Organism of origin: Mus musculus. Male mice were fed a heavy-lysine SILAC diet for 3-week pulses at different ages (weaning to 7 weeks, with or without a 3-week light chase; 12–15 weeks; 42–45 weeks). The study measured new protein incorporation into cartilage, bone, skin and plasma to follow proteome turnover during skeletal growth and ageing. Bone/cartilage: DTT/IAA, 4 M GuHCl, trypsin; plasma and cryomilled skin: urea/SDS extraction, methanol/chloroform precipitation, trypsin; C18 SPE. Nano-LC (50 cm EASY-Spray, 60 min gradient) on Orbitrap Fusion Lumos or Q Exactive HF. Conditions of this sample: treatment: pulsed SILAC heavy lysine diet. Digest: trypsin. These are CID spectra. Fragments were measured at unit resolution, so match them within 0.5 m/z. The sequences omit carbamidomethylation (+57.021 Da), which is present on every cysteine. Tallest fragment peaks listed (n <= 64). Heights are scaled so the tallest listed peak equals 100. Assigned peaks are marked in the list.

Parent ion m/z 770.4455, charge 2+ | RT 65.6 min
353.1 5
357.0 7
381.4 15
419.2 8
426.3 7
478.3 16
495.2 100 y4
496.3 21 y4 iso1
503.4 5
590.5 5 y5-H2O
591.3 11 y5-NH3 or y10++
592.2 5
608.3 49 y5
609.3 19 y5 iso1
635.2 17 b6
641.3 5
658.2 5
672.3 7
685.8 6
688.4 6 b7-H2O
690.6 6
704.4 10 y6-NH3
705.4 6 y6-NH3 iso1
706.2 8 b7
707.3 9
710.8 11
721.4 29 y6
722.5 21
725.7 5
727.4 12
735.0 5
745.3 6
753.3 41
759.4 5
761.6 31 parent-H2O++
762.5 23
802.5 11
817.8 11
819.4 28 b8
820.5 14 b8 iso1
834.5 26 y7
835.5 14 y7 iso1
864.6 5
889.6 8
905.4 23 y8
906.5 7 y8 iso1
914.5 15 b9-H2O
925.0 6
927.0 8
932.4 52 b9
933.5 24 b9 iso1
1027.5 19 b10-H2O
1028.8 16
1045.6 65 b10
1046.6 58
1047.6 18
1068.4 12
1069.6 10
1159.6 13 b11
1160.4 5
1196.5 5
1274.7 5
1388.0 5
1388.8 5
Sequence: GLTSLYALILNNNK[Label:13C(6)] (very strong, 99%)
Formula: C63[13C]6H116N18O21; Mass error: +0.0 ppm; Bond coverage: 6 of 13; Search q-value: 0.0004